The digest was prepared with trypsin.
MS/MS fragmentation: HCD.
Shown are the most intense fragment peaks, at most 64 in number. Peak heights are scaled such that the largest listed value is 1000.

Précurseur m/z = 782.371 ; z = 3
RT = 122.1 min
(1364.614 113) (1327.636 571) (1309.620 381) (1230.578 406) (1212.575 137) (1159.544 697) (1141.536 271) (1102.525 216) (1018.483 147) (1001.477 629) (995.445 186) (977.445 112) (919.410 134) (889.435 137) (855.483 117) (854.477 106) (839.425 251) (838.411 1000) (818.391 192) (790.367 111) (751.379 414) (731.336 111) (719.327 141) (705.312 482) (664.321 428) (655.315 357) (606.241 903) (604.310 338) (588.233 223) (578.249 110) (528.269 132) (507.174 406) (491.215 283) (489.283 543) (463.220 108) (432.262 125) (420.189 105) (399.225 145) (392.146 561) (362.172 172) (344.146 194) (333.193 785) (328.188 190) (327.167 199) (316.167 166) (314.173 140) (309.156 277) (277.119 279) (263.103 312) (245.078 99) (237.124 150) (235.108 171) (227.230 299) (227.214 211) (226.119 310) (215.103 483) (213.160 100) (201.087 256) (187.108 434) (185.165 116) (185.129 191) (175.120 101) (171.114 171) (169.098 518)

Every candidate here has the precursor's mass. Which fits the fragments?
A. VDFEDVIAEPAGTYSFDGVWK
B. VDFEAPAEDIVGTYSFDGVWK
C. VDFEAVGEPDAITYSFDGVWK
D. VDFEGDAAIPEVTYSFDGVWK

A
The number of matched b and y ions is 20 for A, 12 for B, 11 for C and 11 for D.

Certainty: high, 99%
Interpreted peaks:
169.098	internal-PA
185.129	internal-IA
185.165	internal-VI-CO
187.108	a2
201.087	internal-AE
213.160	internal-VI
215.103	b2
226.119	internal-PAG
235.108	internal-SF
245.078	internal-ED
263.103	internal-DF
277.119	internal-FE
314.173	internal-IAE
316.167	y2-NH3
327.167	internal-PAGT
328.188	internal-DVI
333.193	y2
344.146	internal-EDV
362.172	b3
392.146	internal-DFE
399.225	internal-DVIA
432.262	y3
463.220	a4
489.283	y4
491.215	b4
507.174	internal-DFED
578.249	a5
588.233	b5-H2O
604.310	y5
606.241	b5
655.315	y12-H2O(2+)
664.321	y12(2+)
705.312	b6
751.379	y6
818.391	b7
838.411	y7
889.435	b8
1001.477	y8
1018.483	b9
1102.525	y9
1141.536	y10-H2O
1159.544	y10
1212.575	y11-H2O
1230.578	y11
1309.620	y12-H2O
1327.636	y12